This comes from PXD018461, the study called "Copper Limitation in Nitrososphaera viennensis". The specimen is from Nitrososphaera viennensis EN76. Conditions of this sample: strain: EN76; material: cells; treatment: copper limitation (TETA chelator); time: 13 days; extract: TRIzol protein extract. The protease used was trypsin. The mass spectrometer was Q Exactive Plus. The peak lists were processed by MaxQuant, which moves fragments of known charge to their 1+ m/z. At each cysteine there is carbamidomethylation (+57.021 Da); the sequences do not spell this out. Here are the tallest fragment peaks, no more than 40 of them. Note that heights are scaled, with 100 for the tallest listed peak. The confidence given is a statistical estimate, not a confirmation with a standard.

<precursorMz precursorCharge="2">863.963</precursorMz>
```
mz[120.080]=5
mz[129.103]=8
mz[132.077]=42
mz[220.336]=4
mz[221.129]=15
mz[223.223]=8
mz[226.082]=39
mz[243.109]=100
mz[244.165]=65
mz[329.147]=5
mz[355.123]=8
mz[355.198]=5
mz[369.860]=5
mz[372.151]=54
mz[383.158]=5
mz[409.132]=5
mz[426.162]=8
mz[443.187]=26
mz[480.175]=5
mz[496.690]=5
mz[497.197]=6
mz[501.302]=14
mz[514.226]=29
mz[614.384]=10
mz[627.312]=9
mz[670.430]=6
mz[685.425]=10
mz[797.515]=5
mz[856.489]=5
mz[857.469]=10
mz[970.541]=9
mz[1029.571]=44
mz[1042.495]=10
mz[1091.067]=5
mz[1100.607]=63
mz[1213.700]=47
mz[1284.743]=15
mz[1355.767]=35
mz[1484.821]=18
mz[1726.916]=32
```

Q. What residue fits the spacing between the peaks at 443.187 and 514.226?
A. The residue mass of alanine (A) is 71.037, which matches the gap of 71.039.

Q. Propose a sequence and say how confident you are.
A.
1) NQEAALACALALKEPK [99%]

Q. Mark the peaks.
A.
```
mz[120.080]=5 ?
mz[129.103]=8 y1-H2O
mz[132.077]=42 ?
mz[220.336]=4 ?
mz[221.129]=15 ?
mz[223.223]=8 ?
mz[226.082]=39 b2-NH3
mz[243.109]=100 b2
mz[244.165]=65 y2
mz[329.147]=5 internal QEA
mz[355.123]=8 b3-NH3
mz[355.198]=5 y3-H2O
mz[369.860]=5 ?
mz[372.151]=54 b3
mz[383.158]=5 ?
mz[409.132]=5 ?
mz[426.162]=8 b4-NH3
mz[443.187]=26 b4
mz[480.175]=5 ?
mz[496.690]=5 ?
mz[497.197]=6 b5-NH3
mz[501.302]=14 y4
mz[514.226]=29 b5
mz[614.384]=10 y5
mz[627.312]=9 b6
mz[670.430]=6 ?
mz[685.425]=10 y6
mz[797.515]=5 ?
mz[856.489]=5 ?
mz[857.469]=10 ?
mz[970.541]=9 ?
mz[1029.571]=44 y9
mz[1042.495]=10 b10
mz[1091.067]=5 ?
mz[1100.607]=63 y10
mz[1213.700]=47 y11
mz[1284.743]=15 y12
mz[1355.767]=35 y13
mz[1484.821]=18 y14
mz[1726.916]=32 precursor
```

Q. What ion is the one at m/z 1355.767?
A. m/z 1355.767 is identified as y13, representing the last 13 residues (AALACALALKEPK), charge 1+.